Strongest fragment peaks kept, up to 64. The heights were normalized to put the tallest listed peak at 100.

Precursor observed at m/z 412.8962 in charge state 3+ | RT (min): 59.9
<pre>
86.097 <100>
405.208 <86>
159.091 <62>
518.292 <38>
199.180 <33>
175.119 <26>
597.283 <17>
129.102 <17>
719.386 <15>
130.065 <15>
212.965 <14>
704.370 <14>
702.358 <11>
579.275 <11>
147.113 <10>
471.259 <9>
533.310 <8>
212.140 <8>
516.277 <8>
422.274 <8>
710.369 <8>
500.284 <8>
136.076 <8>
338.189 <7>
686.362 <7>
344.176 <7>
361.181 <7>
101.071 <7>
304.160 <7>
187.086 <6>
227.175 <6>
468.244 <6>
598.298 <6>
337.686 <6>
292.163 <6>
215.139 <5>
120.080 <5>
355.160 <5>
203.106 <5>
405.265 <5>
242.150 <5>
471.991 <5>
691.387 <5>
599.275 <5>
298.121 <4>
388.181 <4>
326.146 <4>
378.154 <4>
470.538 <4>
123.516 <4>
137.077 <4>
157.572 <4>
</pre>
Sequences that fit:
1. KYLQWLTER: 0.99
Modifications: none; Explained intensity: 64%; From protein: D-amino acid oxidase (DAO, A0AAA9TVT1); Taxon: Bos taurus; Precursor neutral mass: 1235.667 Da; Order taken from the database: K1-Y2, L3-Q4
Matched peaks:
m/z 86.097: imm. L/I
m/z 101.071: imm. Q
m/z 136.076: imm. Y
m/z 159.091: imm. W
m/z 175.119: y1
m/z 203.106: y3^2+
m/z 215.139: internal LT
m/z 242.150: internal LQ
m/z 292.163: b2
m/z 304.160: y2
m/z 344.176: y5-NH3^2+
m/z 388.181: y3-NH3
m/z 405.208: y3
m/z 500.284: y4-H2O
m/z 516.277: b4-NH3
m/z 518.292: y4
m/z 533.310: b4
m/z 686.362: y5-H2O
m/z 691.387: a5
m/z 702.358: b5-NH3
m/z 704.370: y5
m/z 719.386: b5

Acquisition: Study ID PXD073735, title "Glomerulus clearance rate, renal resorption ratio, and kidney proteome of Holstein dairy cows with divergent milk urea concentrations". Species: Bos taurus. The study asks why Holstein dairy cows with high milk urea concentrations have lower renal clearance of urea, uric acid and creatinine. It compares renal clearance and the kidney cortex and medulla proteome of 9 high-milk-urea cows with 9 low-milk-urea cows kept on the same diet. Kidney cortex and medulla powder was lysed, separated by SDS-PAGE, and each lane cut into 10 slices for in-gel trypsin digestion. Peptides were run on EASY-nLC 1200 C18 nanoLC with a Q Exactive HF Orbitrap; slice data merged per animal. Experimental condition: strain: German Holstein; material: kidney cortex and medulla; medium: total mixed ration, 15% crude protein. Protein digestion was performed with trypsin. Instrument = Q Exactive HF.